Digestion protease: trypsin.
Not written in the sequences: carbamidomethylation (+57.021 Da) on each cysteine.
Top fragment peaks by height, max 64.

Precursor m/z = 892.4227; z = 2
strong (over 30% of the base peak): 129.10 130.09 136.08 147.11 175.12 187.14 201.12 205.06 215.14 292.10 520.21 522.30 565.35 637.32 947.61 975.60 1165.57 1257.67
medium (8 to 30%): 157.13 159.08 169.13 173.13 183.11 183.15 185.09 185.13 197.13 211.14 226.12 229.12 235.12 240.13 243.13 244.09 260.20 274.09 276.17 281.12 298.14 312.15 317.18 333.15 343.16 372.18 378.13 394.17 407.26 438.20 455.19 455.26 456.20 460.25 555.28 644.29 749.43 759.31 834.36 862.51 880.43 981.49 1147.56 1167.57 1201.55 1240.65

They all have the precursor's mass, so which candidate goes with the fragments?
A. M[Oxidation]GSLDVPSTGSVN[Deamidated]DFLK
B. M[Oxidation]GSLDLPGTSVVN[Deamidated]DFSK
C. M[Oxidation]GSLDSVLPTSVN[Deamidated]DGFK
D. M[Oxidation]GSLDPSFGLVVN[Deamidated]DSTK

A, i.e. M[Oxidation]GSLDVPSTGSVN[Deamidated]DFLK. Tally of matched b and y ions: 11 for A, 4 for B, 4 for C and 5 for D.

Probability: 99%
Peaks accounted for: {"147.11": "y1", "260.20": "y2", "407.26": "y3", "522.30": "y4", "637.32": "y5", "880.43": "y8", "981.49": "y9", "1165.57": "y11", "205.06": "b2", "292.10": "b3", "520.21": "b5", "129.10": "y1-H2O", "130.09": "y1-NH3", "1147.56": "y11-H2O", "274.09": "b3-H2O", "555.28": "b6-CH4SO", "312.15": "int DVP", "343.16": "int PSTG", "378.13": "int N[Deamidated]DF"}